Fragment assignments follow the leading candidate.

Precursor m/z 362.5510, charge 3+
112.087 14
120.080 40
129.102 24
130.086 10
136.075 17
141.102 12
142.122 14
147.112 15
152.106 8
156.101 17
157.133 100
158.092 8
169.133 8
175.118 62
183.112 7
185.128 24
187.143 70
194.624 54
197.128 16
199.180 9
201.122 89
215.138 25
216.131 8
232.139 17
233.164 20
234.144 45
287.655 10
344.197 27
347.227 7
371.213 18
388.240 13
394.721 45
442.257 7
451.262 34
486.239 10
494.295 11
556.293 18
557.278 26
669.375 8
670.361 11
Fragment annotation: {"175.118": "y1 +R", "388.240": "y3 +GR", "194.624": "y3++", "287.655": "y5++ +AD", "344.197": "y6++ +L", "394.721": "y7++ +T", "451.262": "y8++ +L", "185.128": "b2 +AL", "158.092": "y1-NH3", "371.213": "y3-NH3", "486.239": "y4-NH3", "556.293": "y5-H2O", "557.278": "y5-NH3", "669.375": "y6-H2O", "670.361": "y6-NH3", "442.257": "y8-H2O++", "157.133": "a2", "187.143": "int LT-CO", "197.128": "int LT-H2O", "215.138": "int LT", "112.087": "Imm-R-NH3"}
Rank 1: ALLTLADGRR 99%
Modifications: none; Formula: C46H84N16O14; Precursor mass error: -3.8 ppm; Matched intensity: 61%; Bond coverage: 6 of 9; Source protein: Annexin A3 (ANXA3, P12429); Position in protein: 155-164; Organism: Homo sapiens; Order not shown by the fragments: A1-L2, A6-D7, G8-R9

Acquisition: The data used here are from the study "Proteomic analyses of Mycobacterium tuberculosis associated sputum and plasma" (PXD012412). Organisms in this study: Mycobacterium tuberculosis and Homo sapiens. Recorded for this sample: extract: FASP tryptic digest. The digestion used trypsin. Acquisition: HCD on Q Exactive.